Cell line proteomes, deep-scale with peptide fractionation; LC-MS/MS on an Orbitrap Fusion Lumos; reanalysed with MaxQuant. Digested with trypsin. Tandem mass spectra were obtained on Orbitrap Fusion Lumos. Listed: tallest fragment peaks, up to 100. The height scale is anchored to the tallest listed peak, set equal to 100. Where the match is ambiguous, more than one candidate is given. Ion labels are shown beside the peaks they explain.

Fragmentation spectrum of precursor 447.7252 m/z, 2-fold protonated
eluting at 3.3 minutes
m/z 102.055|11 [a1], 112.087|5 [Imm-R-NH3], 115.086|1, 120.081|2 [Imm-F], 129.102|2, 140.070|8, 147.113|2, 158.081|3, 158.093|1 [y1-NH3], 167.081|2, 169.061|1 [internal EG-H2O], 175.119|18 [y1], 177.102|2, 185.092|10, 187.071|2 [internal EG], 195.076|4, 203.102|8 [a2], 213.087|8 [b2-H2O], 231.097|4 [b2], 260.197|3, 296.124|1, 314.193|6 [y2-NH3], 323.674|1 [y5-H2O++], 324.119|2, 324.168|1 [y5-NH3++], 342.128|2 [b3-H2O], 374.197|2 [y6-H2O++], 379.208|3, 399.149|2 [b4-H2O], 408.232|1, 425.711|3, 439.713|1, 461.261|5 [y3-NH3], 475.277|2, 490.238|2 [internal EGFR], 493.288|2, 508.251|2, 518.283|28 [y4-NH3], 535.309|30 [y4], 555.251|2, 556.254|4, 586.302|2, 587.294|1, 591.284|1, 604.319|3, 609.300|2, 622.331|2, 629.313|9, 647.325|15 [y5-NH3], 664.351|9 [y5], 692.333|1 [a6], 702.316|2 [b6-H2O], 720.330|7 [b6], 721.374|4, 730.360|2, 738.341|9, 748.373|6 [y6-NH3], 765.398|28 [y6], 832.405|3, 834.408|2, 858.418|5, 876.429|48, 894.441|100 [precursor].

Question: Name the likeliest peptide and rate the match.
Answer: ETEGFRR, 99%